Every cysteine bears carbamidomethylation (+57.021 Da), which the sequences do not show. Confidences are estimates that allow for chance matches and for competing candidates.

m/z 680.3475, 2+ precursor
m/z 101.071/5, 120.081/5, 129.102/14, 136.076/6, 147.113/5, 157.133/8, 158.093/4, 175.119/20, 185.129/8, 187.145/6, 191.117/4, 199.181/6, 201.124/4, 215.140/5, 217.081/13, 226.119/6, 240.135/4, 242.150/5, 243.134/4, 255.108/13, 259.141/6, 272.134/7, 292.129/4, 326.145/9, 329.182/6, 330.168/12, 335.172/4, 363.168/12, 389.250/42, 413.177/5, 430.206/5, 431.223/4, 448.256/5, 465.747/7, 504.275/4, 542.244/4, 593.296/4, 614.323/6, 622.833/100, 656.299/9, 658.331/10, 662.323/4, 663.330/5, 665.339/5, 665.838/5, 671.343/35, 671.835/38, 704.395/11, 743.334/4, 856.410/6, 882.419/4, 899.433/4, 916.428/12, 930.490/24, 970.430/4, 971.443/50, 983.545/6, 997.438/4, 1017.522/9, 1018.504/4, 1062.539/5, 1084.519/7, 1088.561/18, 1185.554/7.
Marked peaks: 175.119 y_1, 389.250 y_3, 504.275 y_4, 704.395 y_6, 930.490 y_8, 465.747 y_8^2, 1017.522 y_9, 1088.561 y_10, 622.833 y_11^2, 272.134 b_2, 430.206 b_4, 656.299 b_6, 743.334 b_7, 856.410 b_8, 971.443 b_9, 1084.519 b_10, 593.296 b_11^2, 158.093 y_1-17, 259.141 y_2-17, 614.323 y_11-17^2, 255.108 b_2-17, 326.145 b_3-17, 413.177 b_4-17, 363.168 b_7-18^2, 671.343 precursor-18^2, 671.835 precursor-17^2, 187.145 internal LT-28, 201.124 internal SL, 215.140 internal LT, 217.081 internal ES, 330.168 internal ESL, 542.244 internal PESLD
Proposed peptides:
1) DRASPESLDLTR [very strong, 99%]
PTMs: none
Molecular formula: C55H94N18O22
Cleavages seen: 10 of 11
Order not fixed by the main ion series: P5-E6

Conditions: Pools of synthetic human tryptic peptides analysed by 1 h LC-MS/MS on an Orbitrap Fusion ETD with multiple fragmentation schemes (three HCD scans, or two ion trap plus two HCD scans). Experimental condition: run type: standard. Ions fragmented via HCD. These are synthetic peptides, not a digest.